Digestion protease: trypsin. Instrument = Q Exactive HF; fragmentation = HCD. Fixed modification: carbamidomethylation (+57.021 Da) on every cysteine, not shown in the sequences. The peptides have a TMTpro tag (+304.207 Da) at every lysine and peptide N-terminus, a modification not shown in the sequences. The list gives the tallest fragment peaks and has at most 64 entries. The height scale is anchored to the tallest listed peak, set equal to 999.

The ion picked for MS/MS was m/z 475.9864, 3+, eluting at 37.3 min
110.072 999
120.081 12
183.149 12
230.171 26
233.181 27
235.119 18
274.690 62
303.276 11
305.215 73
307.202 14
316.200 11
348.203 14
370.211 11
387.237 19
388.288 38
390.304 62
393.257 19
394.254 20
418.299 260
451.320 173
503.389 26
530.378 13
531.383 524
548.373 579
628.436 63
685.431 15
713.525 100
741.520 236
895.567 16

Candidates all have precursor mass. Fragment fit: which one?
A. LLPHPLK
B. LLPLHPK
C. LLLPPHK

B: LLPLHPK. Ion types: b and y; matched: 5 for A, 9 for B and 6 for C.

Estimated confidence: very high, 99%
Ions assigned: 110.072 -> Imm-H; 235.119 -> internal-HP; 274.690 -> y2²⁺; 305.215 -> cleaved tag; 348.203 -> internal-PLH; 390.304 -> a1; 418.299 -> b1; 451.320 -> y1; 503.389 -> a2; 531.383 -> b2; 548.373 -> y2; 628.436 -> b3; 685.431 -> y3; 713.525 -> a4; 741.520 -> b4; 895.567 -> y5